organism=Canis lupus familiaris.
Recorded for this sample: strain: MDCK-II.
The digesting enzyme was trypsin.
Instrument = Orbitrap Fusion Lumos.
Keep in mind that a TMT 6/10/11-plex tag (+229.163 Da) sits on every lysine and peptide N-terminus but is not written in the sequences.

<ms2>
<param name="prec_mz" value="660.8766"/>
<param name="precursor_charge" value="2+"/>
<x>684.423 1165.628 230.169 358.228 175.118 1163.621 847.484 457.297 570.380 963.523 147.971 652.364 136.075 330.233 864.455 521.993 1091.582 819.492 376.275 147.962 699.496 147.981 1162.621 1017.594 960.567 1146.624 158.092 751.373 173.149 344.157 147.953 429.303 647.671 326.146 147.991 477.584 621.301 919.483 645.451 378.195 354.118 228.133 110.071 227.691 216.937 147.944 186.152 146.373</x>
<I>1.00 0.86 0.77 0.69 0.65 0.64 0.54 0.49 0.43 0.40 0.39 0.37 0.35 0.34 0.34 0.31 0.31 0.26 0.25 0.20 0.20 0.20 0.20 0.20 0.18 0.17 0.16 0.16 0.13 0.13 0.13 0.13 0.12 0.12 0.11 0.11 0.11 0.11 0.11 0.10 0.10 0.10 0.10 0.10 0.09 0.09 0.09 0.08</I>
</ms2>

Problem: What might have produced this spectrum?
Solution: QVLNYLGER, probability 0.99

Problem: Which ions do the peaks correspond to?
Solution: 175.12 -> y1; 751.37 -> y6; 864.46 -> y7; 963.52 -> y8; 358.23 -> b1; 457.30 -> b2; 570.38 -> b3; 684.42 -> b4; 847.48 -> b5; 960.57 -> b6; 1017.59 -> b7; 1146.62 -> b8; 158.09 -> y1-NH3; 344.16 -> y3-NH3; 330.23 -> a1; 429.30 -> a2; 819.49 -> a5; 652.36 -> prec-NH3^2; 228.13 -> int. LN; 136.08 -> Imm-Y; 230.17 -> cleaved tag

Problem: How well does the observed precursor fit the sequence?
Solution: The theoretical m/z is 660.8773, which gives an error of -1.1 ppm.

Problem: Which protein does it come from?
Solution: DNA-directed RNA polymerase subunit beta (A0A8C0MCV7), residues 330 to 338 (other genes whose proteins hold it: 1).